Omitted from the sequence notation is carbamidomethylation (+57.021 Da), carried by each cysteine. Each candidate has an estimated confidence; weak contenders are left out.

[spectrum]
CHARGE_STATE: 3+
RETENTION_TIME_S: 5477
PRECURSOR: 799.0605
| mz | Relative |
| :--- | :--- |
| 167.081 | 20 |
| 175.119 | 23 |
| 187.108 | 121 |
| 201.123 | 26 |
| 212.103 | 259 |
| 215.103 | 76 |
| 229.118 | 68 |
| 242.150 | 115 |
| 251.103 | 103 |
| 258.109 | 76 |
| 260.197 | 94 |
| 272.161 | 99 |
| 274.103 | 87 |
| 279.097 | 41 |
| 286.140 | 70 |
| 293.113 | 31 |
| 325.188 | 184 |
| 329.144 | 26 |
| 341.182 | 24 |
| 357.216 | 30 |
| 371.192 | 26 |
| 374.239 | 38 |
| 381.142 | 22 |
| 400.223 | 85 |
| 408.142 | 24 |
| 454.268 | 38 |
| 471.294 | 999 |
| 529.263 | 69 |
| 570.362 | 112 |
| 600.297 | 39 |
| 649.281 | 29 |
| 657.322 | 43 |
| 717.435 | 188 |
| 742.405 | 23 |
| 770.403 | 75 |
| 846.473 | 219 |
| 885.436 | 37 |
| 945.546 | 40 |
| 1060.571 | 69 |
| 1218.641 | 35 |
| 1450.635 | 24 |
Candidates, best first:
- SALQEAGIDYESADVEFVPNLK (high)
Modifications: none
Elemental formula: C106H163N25O38
Mass error: +0.2 ppm
Cleavages seen: 16 of 21
Stretches of unproven order: S1-L3, Y10-E11, S12-A13, L21-K22
Assignments:
mz,ion
471.294,y4
212.103,int PN
846.473,y7
717.435,y6
325.188,int PNL
187.108,int DV-CO
242.150,int LQ
570.362,y5
251.103,int DY-CO
272.161,b3
260.197,y2
274.103,int SAD
400.223,b4
215.103,int DV
258.109,int QE
770.403,b8
286.140,int GID
529.263,b5
1060.571,y9
229.118,int ID
657.322,b7
279.097,int DY
945.546,y8
600.297,b6
454.268,y4-NH3
374.239,y3
885.436,b9
1218.641,y11
293.113,int YE
357.216,y3-NH3
201.123,int ID-CO
329.144,int QEA
371.192,int LQE
1450.635,b14
408.142,int DYE

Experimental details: The sample was sourced from Microbacterium sp. Sample conditions: strain: HG3. Protein cleavage by trypsin. MS/MS acquired on Q Exactive HF.